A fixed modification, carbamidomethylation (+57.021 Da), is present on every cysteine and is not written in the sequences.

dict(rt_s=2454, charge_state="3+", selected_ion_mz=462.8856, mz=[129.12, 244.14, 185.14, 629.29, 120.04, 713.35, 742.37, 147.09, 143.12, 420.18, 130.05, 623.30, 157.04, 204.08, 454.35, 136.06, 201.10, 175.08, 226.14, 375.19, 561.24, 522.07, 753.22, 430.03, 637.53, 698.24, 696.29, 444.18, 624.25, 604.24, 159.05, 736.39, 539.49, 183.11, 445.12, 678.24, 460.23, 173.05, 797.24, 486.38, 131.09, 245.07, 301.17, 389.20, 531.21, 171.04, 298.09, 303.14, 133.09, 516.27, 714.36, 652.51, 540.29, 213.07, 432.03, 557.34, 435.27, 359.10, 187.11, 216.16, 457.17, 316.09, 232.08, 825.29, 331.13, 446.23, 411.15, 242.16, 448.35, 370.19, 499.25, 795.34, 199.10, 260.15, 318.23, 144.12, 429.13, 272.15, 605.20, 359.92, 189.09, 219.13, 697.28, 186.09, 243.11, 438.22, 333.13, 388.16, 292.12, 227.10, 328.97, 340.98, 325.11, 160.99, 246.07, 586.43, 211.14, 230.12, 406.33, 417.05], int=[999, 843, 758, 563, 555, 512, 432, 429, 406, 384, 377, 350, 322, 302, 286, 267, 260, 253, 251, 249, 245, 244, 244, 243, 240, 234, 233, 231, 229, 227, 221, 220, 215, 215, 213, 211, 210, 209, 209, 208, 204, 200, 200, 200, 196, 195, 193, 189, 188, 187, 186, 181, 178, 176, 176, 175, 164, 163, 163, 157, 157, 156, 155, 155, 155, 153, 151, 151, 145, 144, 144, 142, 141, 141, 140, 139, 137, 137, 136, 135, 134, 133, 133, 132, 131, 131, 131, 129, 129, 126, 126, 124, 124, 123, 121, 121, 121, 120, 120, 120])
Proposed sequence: ICAACLHWGNGK (prob. 0.90)
Modifications: only the fixed ones | Precursor mass error: +1.2 ppm | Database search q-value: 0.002 | Residues the ladder does not order: none
Fragment ions:
- y1-H2O, 129.12
- y1, 147.09
- immonium W, 159.05
- y2, 204.08
- y3, 318.23
- y4, 375.19
- y7²⁺, 406.33
- y8²⁺, 486.38
- y10²⁺, 557.34
- y5, 561.24
- y11²⁺, 637.53
- y6, 698.24

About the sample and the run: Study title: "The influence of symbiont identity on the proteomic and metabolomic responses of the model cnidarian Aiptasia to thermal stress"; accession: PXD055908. Derived from Exaiptasia diaphana. Sample conditions: material: host tissue fraction (symbionts removed). The protein sample was treated with trypsin for digestion. These are HCD spectra acquired on Orbitrap Fusion Lumos. Low-resolution MS/MS; allow 0.5 m/z on fragment masses.